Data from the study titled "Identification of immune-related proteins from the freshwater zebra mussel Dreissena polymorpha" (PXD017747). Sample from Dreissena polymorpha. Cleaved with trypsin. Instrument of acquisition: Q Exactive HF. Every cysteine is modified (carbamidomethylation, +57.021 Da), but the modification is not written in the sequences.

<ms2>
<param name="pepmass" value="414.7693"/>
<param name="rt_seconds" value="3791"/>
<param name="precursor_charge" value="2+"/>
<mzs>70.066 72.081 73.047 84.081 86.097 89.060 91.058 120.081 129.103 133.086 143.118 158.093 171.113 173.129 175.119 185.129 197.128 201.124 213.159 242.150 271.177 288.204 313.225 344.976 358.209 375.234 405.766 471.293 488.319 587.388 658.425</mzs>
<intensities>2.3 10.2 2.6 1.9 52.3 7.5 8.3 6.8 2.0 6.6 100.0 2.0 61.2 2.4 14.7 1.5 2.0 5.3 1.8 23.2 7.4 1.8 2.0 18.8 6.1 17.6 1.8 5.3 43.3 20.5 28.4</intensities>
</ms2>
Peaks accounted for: y(1) at 175.119; y(2) at 288.204; y(3) at 375.234; y(4) at 488.319; y(5) at 587.388; y(6) at 658.425; b(2) at 171.113; b(3) at 242.150; y(1)-NH3 at 158.093; y(2)-NH3 at 271.177; y(3)-NH3 at 358.209; y(4)-NH3 at 471.293; a(2) at 143.118; prec-H2O²⁺ at 405.766; internal LS-CO at 173.129; internal LA at 185.129; internal LS at 201.124; internal VL at 213.159; imm V at 72.081; imm L/I at 86.097
Proposed sequence: GLAVLSLR
Chance of being right: 0.99
Elemental formula: C37H69N11O10 | Theoretical neutral mass: 827.5229 Da | Precursor mass error: +1.4 ppm | Matched intensity: 87% | Bond coverage: 6 of 7 | Source protein: DUF885 domain-containing protein (DPMN_139419, A0A9D4G8J4) | Location: 223-230 | Order taken from the database: G1-L2